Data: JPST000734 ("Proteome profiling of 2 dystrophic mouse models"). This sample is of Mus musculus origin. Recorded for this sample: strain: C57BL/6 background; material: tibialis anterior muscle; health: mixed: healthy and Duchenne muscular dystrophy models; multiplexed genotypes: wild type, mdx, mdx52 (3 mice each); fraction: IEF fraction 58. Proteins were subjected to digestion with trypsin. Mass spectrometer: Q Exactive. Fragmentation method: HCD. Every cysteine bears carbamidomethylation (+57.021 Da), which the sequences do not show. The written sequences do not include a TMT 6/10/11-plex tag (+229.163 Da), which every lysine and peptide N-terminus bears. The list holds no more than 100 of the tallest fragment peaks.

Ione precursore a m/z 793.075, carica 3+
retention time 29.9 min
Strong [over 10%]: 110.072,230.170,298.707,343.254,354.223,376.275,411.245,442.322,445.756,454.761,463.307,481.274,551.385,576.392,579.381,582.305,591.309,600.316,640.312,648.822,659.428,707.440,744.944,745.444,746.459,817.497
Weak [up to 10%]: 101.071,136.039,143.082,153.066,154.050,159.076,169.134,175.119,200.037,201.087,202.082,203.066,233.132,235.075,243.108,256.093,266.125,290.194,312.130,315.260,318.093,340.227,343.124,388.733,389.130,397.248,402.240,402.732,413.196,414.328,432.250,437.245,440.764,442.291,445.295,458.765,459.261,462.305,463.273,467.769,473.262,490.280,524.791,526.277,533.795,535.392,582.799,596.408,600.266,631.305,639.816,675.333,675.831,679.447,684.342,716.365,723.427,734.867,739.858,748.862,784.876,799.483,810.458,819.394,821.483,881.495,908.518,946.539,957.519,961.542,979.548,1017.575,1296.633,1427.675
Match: LVHQNSASDDAEASM[+15.9949]ISK [confident]
Modified residues: oxidation on M15
Formula: C93[13C]8H167N25[15N]2O36S
Explained intensity: 79%
Cleavages seen: 17 of 17
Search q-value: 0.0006
Source protein: Cullin-1 (Cul1, Q9WTX6)
Location: 474-491
Organism: Mus musculus
Measured neutral mass: 2376.203 Da
Peak assignments: {"376.275": "y1", "463.307": "y2", "576.392": "y3", "723.427": "y4", "810.458": "y5", "881.495": "y6", "343.254": "b1", "442.322": "b2", "579.381": "b3", "290.194": "b3^2", "707.440": "b4", "354.223": "b4^2", "821.483": "b5", "411.245": "b5^2", "908.518": "b6", "454.761": "b6^2", "979.548": "b7", "490.280": "b7^2", "533.795": "b8^2", "591.309": "b9^2", "1296.633": "b10", "648.822": "b10^2", "684.342": "b11^2", "748.862": "b12^2", "445.295": "y2-H2O", "659.428": "y4-CH4SO", "746.459": "y5-CH4SO", "817.497": "y6-CH4SO", "432.250": "y6-H2O^2", "946.539": "y7-CH4SO", "1017.575": "y8-CH4SO", "402.240": "b5-H2O^2", "402.732": "b5-NH3^2", "445.756": "b6-H2O^2", "961.542": "b7-H2O", "481.274": "b7-H2O^2", "524.791": "b8-H2O^2", "582.305": "b9-H2O^2", "582.799": "b9-NH3^2", "639.816": "b10-H2O^2", "640.312": "b10-NH3^2", "675.333": "b11-H2O^2", "675.831": "b11-NH3^2", "739.858": "b12-H2O^2", "315.260": "a1", "414.328": "a2", "551.385": "a3", "679.447": "a4", "159.076": "internal SA", "201.087": "internal AE", "202.082": "internal NS", "203.066": "internal SD", "235.075": "internal SM[+15.9949]", "243.108": "internal QN", "266.125": "internal HQ", "318.093": "internal SDD", "389.130": "internal ASDD", "101.071": "imm. Q", "110.072": "imm. H", "230.170": "intact tag"}